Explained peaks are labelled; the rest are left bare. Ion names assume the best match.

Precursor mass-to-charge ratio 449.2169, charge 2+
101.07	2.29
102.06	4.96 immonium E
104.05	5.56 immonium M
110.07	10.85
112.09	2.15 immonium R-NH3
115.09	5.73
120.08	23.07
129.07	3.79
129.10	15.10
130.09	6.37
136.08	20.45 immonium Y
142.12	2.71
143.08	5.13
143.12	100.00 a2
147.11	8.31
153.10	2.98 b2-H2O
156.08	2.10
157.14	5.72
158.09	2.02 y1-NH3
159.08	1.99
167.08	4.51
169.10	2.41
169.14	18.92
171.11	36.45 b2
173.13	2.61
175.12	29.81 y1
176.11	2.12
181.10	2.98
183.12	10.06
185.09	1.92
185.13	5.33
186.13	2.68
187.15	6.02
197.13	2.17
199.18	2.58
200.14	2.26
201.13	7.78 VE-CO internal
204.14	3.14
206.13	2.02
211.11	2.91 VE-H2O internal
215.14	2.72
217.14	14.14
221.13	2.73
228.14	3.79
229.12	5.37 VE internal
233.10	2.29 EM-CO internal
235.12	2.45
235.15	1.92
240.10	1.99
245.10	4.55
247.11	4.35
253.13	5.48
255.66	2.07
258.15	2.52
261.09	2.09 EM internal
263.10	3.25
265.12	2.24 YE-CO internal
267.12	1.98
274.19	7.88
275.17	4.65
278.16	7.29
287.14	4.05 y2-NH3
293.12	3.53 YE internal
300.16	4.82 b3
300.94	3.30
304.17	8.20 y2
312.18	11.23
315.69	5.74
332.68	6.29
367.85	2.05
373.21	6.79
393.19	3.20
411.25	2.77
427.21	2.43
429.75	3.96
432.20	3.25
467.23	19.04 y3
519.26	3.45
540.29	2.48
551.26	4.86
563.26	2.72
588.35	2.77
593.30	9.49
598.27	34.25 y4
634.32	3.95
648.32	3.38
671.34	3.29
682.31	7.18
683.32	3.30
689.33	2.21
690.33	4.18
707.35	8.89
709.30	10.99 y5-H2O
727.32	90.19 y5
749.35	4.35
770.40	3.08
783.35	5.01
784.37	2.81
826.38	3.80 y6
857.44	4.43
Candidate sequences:
  AVEMYER: near certain, 99%
Chemical formula: C38H60N10O13S
Calculated mass: 896.4062 Da
Precursor error: +14.5 ppm
Bonds covered: 6 of 6

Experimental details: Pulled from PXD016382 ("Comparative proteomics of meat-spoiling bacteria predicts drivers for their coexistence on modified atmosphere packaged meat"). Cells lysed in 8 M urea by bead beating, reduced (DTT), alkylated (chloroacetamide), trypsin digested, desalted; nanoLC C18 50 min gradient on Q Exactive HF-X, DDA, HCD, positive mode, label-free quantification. Experimental condition: material: bacterial cells; medium: meat simulation medium; time: exponential growth phase. Proteins were subjected to digestion with trypsin. The spectra come from Q Exactive HF-X, and fragmentation was by HCD.